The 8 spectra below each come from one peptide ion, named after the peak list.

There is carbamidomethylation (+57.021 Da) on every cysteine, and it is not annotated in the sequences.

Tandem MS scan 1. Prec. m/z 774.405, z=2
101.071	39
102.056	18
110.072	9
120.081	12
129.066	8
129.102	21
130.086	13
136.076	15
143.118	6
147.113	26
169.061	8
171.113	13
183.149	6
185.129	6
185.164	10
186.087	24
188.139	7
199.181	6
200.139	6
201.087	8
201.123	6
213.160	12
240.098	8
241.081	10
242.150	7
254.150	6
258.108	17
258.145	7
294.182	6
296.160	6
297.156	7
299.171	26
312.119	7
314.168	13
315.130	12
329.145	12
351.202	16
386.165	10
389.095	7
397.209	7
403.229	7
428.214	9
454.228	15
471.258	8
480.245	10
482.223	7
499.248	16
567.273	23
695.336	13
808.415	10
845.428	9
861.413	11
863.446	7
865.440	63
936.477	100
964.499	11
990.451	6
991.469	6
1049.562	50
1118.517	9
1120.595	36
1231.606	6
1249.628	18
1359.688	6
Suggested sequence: LGQEAIAGLQSEGFK, 99%
Formula: C68H110N18O23
Calculated mass: 1546.7991 Da
Cleavages seen: 13 of 14
Precursor neutral mass: 1546.795 Da
Peaks accounted for: 147.113 y1, 294.182 y2, 351.202 y3, 480.245 y4, 567.273 y5, 695.336 y6, 808.415 y7, 865.440 y8, 936.477 y9, 1049.562 y10, 1120.595 y11, 171.113 b2, 299.171 b3, 428.214 b4, 499.248 b5, 129.102 y1-H2O, 130.086 y1-NH3, 1359.688 y13-H2O, 482.223 b5-NH3, 143.118 a2, 471.258 a5, 129.066 int AG, 185.129 int AI, 186.087 int GQ, 201.087 int EA, 240.098 int QE-H2O, 242.150 int LQ, 258.108 int QE, 315.130 int GQE, 329.145 int QEA, 386.165 int GQEA, 101.071 Imm-Q, 102.056 Imm-E, 120.081 Imm-F

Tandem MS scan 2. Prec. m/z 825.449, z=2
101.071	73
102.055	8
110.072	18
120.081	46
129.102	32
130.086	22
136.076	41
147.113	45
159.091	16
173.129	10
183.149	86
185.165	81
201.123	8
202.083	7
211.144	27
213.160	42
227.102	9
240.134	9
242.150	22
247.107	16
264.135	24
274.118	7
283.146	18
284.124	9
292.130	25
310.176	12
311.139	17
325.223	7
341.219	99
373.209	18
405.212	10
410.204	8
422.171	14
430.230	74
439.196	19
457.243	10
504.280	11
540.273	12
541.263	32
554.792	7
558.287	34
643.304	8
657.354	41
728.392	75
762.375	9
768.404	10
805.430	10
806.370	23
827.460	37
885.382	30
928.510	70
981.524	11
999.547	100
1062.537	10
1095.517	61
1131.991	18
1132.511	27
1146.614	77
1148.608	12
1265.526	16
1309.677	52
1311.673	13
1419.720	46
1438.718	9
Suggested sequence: VIQYFATVAVQGPEK, 99%
Formula: C77H120N18O22
Calculated mass: 1648.8825 Da
Cleavages seen: 12 of 14
Precursor neutral mass: 1648.883 Da
Peaks accounted for: 147.113 y1, 373.209 y3, 430.230 y4, 558.287 y5, 657.354 y6, 728.392 y7, 827.460 y8, 928.510 y9, 999.547 y10, 1146.614 y11, 1309.677 y12, 213.160 b2, 341.219 b3, 504.280 b4, 129.102 y1-H2O, 130.086 y1-NH3, 540.273 y5-H2O, 541.263 y5-NH3, 1419.720 y13-H2O, 805.430 b7-H2O, 185.165 a2, 173.129 int TV-CO, 201.123 int TV, 227.102 int PE, 242.150 int IQ, 264.135 int QY-CO, 283.146 int YF-CO, 284.124 int GPE, 292.130 int QY, 311.139 int YF, 405.212 int IQY, 439.196 int QYF, 101.071 Imm-Q, 102.055 Imm-E, 120.081 Imm-F, 136.076 Imm-Y

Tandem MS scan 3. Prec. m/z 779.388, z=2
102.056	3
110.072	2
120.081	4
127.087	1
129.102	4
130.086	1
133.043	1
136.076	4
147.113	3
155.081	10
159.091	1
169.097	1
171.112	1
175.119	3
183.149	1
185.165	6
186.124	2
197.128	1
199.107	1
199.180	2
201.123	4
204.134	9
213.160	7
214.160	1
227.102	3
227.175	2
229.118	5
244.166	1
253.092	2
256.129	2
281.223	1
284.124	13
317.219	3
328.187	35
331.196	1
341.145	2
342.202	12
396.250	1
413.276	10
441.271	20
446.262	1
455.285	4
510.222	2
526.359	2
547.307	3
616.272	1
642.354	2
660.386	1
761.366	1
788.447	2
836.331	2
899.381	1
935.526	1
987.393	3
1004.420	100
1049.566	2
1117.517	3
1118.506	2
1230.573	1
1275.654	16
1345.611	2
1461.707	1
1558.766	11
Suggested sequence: VLDLIPACENSGNR, 90%
Formula: C64H108N20O23S
Calculated mass: 1556.7617 Da
Cleavages seen: 6 of 13
Precursor neutral mass: 1556.761 Da
Peaks accounted for: 175.119 y1, 836.331 y7, 1004.420 y9, 1345.611 y12, 213.160 b2, 328.187 b3, 441.271 b4, 987.393 y9-NH3, 185.165 a2, 413.276 a4, 169.097 int PA, 199.180 int LI-CO, 201.123 int LD-CO, 227.175 int LI, 229.118 int LD, 342.202 int LDL, 455.285 int LDLI, 102.056 Imm-E, 133.043 Imm-C(cam)

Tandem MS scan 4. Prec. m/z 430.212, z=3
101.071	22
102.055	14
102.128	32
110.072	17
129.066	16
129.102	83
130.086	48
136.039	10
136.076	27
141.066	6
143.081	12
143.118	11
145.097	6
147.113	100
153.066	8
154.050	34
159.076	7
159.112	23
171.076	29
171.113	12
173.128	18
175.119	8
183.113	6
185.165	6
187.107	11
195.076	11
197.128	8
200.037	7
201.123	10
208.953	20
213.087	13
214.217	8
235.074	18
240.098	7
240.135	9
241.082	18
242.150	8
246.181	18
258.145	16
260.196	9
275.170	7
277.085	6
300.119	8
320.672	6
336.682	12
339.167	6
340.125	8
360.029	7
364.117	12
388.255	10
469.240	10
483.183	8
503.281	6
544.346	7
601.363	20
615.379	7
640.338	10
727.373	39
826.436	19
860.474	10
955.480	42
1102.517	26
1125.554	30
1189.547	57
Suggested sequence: VSM[Oxidation]EVSHDLQK, 99%
Formula: C53H89N15O20S
Calculated mass: 1287.6129 Da
Cleavages seen: 10 of 10
Precursor neutral mass: 1287.614 Da
Peaks accounted for: 147.113 y1, 275.170 y2, 388.255 y3, 503.281 y4, 640.338 y5, 320.672 y5^2+, 727.373 y6, 826.436 y7, 955.480 y8, 1102.517 y9, 1189.547 y10, 187.107 b2, 129.102 y1-H2O, 130.086 y1-NH3, 258.145 y2-NH3, 469.240 y8-H2O^2+, 1125.554 y10-CH4SO, 159.112 a2, 340.125 int SHD, 364.117 int SM[Oxidation]E, 101.071 Imm-Q, 102.055 Imm-E, 110.072 Imm-H

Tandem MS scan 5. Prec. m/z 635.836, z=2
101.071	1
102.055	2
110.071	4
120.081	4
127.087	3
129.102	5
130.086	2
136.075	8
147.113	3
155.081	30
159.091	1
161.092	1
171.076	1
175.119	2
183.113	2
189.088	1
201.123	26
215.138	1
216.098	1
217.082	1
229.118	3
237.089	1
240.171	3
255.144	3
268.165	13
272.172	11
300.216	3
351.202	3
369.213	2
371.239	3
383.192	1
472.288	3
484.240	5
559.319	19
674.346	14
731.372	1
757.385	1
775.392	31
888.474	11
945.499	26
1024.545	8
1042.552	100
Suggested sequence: DIPGLTDSTVPR, 99%
Formula: C54H91N15O20
Calculated mass: 1269.6565 Da
Cleavages seen: 10 of 11
Precursor neutral mass: 1269.657 Da
Peaks accounted for: 175.119 y1, 272.172 y2, 371.239 y3, 472.288 y4, 559.319 y5, 674.346 y6, 775.392 y7, 888.474 y8, 945.499 y9, 1042.552 y10, 229.118 b2, 383.192 b4, 255.144 y2-NH3, 757.385 y7-H2O, 1024.545 y10-H2O, 201.123 a2, 127.087 int PG-CO, 155.081 int PG, 161.092 int ST-CO, 171.076 int ST-H2O, 189.088 int ST, 215.138 int LT, 217.082 int TD, 268.165 int IPG, 369.213 int PGLT, 484.240 int PGLTD

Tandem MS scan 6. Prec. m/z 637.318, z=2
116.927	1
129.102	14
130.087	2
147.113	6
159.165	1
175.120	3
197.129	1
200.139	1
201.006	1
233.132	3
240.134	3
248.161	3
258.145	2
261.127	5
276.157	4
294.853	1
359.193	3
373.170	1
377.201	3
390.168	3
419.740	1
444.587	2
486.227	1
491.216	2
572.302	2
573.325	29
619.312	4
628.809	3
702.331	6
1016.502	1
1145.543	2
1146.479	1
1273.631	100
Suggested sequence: KEDAKPEAEEK, 90%
Formula: C53H88N14O22
Calculated mass: 1272.6198 Da
Cleavages seen: 6 of 10
Precursor neutral mass: 1272.621 Da
Peaks accounted for: 147.113 y1, 276.157 y2, 702.331 y6, 1016.502 y9, 1145.543 y10, 258.145 b2, 373.170 b3, 572.302 b5, 129.102 y1-H2O, 130.087 y1-NH3, 240.134 b2-H2O, 628.809 p-NH3^2+, 1273.631 p

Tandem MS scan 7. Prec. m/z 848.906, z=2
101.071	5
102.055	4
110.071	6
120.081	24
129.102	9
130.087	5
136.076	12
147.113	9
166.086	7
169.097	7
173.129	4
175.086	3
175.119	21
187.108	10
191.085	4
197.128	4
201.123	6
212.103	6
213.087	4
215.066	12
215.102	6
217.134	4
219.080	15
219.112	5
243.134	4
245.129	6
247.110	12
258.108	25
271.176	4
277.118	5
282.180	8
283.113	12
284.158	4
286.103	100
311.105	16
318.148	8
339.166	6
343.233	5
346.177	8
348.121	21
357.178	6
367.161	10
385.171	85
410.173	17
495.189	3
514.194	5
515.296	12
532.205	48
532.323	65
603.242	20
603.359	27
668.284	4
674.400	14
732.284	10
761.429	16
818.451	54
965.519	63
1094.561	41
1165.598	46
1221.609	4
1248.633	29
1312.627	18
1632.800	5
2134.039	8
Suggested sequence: [Acetyl]-GDAVM[Oxidation]AEFGSAAPFLR, 99%
Formula: C75H113N19O24S
Calculated mass: 1695.7927 Da
Cleavages seen: 12 of 15
Precursor neutral mass: 1695.797 Da
Peaks accounted for: 175.119 y1, 532.323 y4, 603.359 y5, 674.400 y6, 761.429 y7, 818.451 y8, 965.519 y9, 1094.561 y10, 1165.598 y11, 1312.627 y12, 215.066 b2, 286.103 b3, 385.171 b4, 532.205 b5, 603.242 b6, 732.284 b7, 271.176 y2-NH3, 515.296 y4-NH3, 1248.633 y12-CH4SO, 367.161 b4-H2O, 514.194 b5-H2O, 668.284 b7-CH4SO, 258.108 a3, 357.178 a4, 169.097 int AP, 191.085 int M[Oxidation]A-CO, 217.134 int PF-CO, 219.080 int M[Oxidation]A, 245.129 int PF, 247.110 int VM[Oxidation], 277.118 int EF, 318.148 int AVM[Oxidation], 348.121 int M[Oxidation]AE, 495.189 int M[Oxidation]AEF, 102.055 Imm-E, 120.081 Imm-F

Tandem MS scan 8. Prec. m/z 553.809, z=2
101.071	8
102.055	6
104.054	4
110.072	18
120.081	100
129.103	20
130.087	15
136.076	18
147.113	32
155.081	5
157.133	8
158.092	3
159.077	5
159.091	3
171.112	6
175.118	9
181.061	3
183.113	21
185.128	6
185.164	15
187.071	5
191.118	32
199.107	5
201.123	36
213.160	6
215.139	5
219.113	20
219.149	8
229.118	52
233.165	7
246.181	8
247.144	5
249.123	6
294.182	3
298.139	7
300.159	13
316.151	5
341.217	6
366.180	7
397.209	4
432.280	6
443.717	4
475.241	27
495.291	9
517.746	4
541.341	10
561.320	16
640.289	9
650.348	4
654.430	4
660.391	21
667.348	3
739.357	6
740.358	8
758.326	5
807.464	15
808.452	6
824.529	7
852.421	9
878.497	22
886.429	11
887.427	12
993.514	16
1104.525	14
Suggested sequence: LDAFVESVVK, 99%
Formula: C51H83N11O16
Calculated mass: 1105.6019 Da
Cleavages seen: 8 of 9
Precursor neutral mass: 1105.603 Da
Peaks accounted for: 147.113 y1, 246.181 y2, 432.280 y4, 561.320 y5, 660.391 y6, 807.464 y7, 878.497 y8, 993.514 y9, 229.118 b2, 129.103 y1-H2O, 130.087 y1-NH3, 201.123 a2, 159.077 int DA-CO, 187.071 int DA, 191.118 int AF-CO, 219.113 int AF, 219.149 int FV-CO, 247.144 int FV, 298.139 int VES-H2O, 316.151 int VES, 102.055 Imm-E, 120.081 Imm-F

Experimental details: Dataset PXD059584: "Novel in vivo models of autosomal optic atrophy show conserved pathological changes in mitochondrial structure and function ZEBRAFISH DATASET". Sample species: Danio rerio. Enzyme: trypsin. The mass spectrometer was Q Exactive. Fragment peaks have been charge-reduced to 1+ wherever their charge could be determined.